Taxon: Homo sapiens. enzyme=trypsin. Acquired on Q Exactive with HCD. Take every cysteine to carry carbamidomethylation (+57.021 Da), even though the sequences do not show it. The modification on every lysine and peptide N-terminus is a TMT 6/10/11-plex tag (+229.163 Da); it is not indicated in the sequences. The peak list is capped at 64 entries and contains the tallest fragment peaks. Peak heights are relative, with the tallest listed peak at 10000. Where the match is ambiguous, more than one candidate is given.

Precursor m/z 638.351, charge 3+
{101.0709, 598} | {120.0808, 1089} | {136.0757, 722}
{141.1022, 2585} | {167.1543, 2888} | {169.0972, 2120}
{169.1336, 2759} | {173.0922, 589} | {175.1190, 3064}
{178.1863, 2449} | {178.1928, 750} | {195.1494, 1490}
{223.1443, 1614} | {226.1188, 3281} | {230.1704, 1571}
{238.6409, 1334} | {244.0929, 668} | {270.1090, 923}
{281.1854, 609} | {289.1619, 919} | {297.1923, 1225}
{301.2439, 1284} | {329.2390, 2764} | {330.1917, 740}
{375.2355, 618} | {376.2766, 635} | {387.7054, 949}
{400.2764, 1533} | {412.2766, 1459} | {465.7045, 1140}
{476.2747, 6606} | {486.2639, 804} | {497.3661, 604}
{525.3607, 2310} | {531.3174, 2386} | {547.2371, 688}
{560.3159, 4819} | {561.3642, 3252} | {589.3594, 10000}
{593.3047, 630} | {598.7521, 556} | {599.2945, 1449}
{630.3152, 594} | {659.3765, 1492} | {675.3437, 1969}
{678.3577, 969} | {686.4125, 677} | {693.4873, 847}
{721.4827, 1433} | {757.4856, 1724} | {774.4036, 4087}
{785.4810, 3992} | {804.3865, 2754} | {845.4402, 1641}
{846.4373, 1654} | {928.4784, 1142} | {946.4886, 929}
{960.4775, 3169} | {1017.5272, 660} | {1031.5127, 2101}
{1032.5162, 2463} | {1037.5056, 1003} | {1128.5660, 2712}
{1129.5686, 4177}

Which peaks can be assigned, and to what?
589.3594 → b3
476.2747 → b2
560.3159 → y5
785.4810 → b5
226.1188 → internal PAG
561.3642 → a3
960.4775 → y9
175.1190 → y1
329.2390 → b1
804.3865 → y7
1128.5660 → y11
141.1022 → internal PA-CO
1032.5162 → y10+i
525.3607 → b3-CH4SO
169.0972 → internal PA
1031.5127 → y10
675.3437 → y6
757.4856 → a5
230.1704 → intact tag
412.2766 → b2-CH4SO
721.4827 → b5-CH4SO
301.2439 → a1
486.2639 → y4-NH3
686.4125 → b4
375.2355 → y3
101.0709 → Q immonium

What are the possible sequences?
VM[Oxidation]IPVPAGVEDGQTVR
Estimated probability: 0.99
Other contenders: n/a

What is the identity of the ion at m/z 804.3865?
The ion y7 accounts for m/z 804.3865: the last 7 residues (EDGQTVR), charge 1+.

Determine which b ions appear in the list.
b1, b2, b3, b4 and b5.

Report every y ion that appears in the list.
y1, y3, y5, y6, y7, y9, y10 and y11.

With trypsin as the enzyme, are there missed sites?
No, none.